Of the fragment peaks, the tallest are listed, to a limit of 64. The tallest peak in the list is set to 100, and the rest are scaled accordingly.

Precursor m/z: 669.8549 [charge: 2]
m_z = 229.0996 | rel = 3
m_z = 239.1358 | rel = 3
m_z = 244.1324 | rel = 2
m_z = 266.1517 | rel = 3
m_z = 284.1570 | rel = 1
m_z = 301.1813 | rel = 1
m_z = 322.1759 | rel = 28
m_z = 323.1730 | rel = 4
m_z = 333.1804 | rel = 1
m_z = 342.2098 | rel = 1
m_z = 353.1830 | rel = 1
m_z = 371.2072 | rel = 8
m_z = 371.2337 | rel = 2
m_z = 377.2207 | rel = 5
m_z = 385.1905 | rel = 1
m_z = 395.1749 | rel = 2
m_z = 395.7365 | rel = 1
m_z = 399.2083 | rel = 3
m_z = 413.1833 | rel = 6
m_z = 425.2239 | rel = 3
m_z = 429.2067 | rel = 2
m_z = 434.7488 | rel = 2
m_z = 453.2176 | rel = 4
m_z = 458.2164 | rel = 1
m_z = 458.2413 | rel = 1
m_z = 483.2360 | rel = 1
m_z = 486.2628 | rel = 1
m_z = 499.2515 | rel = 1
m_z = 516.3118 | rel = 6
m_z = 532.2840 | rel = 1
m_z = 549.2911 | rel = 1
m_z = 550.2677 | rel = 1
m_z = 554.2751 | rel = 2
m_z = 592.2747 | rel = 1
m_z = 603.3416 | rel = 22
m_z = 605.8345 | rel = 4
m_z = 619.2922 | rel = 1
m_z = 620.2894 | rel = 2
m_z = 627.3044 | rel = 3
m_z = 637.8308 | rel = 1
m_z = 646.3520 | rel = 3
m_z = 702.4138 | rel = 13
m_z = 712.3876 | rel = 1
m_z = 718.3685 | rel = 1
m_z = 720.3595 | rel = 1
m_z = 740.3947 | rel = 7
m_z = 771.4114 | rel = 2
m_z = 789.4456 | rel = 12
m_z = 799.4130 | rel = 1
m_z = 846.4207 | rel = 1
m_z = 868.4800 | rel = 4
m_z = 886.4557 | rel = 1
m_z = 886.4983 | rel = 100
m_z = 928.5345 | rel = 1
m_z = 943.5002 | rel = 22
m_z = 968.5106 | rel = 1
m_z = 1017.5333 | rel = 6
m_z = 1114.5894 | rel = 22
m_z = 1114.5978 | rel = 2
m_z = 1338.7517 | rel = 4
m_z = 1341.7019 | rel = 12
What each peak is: y5 516.31, y6 +S 603.34, y7 +V 702.41, y8 +S 789.45, y9 +P 886.50, y10 +M 1017.53, y11 +P 1114.59, b3 +[-17.0265]-QLP 322.18, b4 +M 453.22, b5 +P 550.27, y9-H2O 868.48, y9-H2O^2+ 434.75, y11-NH3^2+ 549.29, b6-H2O 619.29, a4 425.22, int. PM 229.10, int. PMPS 413.18, int. PSVSGA 499.25
Peptide: [-17.0265]-QLPMPSVSGAQIK
Reliability: 0.99
Other candidates: none in contention
Elemental formula: C59H99N15O18S | Theoretical neutral mass: 1337.7013 Da | Intensity explained: 66% | From protein: Beta-hexosaminidase Amuc_2136 (Amuc_2136, B2UPR7) | Position in protein: 40-52 | Taxon: Akkermansia muciniphila | Precursor neutral mass: 1337.695 Da | Residues the ladder does not order: Q1-L2, G9-K13

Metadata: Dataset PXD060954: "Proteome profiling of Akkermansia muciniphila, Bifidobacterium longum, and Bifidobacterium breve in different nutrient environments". The sample derives from Akkermansia muciniphila ATCC BAA-835. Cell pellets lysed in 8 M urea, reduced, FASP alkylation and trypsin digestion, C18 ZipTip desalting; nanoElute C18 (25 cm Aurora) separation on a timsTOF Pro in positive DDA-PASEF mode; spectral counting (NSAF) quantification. Sample details: strain: ATCC BAA-835; treatment: monoculture; medium: BHI base medium; material: cell pellet; time: 24 h. The enzyme used for digestion was trypsin. Source instrument: timsTOF Pro.